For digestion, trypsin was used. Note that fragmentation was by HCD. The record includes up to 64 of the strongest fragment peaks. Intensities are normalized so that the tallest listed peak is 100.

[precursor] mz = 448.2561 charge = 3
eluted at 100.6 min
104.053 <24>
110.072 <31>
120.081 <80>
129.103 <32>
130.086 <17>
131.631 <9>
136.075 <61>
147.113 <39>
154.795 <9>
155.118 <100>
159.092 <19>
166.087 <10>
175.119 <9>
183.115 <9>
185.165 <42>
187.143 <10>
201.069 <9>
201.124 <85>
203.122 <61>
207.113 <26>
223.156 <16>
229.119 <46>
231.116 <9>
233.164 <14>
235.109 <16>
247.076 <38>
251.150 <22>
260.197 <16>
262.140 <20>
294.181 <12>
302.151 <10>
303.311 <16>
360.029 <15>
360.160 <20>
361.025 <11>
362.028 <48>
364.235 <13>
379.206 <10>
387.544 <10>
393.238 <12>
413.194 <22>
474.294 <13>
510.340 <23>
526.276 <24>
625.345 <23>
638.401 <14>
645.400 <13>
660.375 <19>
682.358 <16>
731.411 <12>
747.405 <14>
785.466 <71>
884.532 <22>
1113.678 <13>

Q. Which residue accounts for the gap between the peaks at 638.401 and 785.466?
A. The gap is 147.065, which matches phenylalanine (F), residue mass 147.068.

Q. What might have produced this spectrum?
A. VMDLVFQHILK
Posterior probability: 0.99

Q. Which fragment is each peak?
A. 147.113 y1 | 260.197 y2 | 187.143 y3++ | 510.340 y4 | 638.401 y5 | 785.466 y6 | 393.238 y6++ | 884.532 y7 | 231.116 b2 | 129.103 y1-H2O | 130.086 y1-NH3 | 203.122 a2 | 360.160 internal MDL | 364.235 internal HIL | 379.206 internal QHI | 413.194 internal FQH | 526.276 internal FQHI | 104.053 imm M | 110.072 imm H | 120.081 imm F

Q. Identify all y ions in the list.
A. y1, y2, y3, y4, y5, y6 and y7.

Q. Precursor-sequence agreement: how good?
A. The mass error is -1.0 ppm, as the calculated m/z is 448.2566.

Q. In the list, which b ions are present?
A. b2.